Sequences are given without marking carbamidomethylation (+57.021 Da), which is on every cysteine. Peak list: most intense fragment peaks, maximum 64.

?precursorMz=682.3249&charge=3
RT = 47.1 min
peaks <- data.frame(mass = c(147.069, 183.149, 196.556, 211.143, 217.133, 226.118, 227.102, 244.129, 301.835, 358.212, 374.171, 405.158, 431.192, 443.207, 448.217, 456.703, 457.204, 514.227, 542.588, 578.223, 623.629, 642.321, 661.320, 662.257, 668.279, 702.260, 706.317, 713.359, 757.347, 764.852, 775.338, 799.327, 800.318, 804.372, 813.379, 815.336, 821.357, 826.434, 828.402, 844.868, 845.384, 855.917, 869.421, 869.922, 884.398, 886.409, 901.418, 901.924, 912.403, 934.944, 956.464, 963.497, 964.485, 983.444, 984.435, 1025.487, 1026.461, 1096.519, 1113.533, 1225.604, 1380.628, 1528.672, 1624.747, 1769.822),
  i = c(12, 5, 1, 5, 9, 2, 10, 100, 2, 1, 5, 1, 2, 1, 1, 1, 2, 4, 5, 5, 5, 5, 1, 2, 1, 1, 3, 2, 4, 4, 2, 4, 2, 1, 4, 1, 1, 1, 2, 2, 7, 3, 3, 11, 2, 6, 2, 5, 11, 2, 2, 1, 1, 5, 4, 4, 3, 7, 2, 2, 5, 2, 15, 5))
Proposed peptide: LPFCQEHLAKPFEGM[Oxidation]PQ
Conf.: 0.99
Competing matches: none
Theoretical neutral mass: 2043.9547 Da
Precursor error: -0.9 ppm
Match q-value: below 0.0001
Source protein: CENP-V/GFA domain-containing protein (SMACR_06573, A0A8S8ZSD7)
Location: 121-137
Protein's organism: Sordaria macrospora
Fragment annotation: 183.149 is a2, 211.143 is b2, 226.118 is y2-H2O, 227.102 is y2-NH3, 244.129 is y2, 358.212 is b3, 374.171 is int. PFE, 405.158 is int. PFC, 431.192 is int. PFEG, 456.703 is b7++, 578.223 is int. PFEGM[Oxidation], 662.257 is int. PFCQE, 757.347 is y7-CH4SO, 775.338 is b6, 821.357 is y7, 901.418 is b15++, 912.403 is b7, 1025.487 is b8, 1096.519 is b9

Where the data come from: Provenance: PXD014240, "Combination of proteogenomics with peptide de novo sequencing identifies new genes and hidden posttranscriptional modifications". The sample was obtained from Sordaria macrospora. The sample: strain: R19027 (wild type); genotype: wild type; genome: PRJNA391581; material: mycelium; time: 7 days; medium: BMM liquid medium; method: trypsin digestion, pH 8. The proteins were cleaved with trypsin.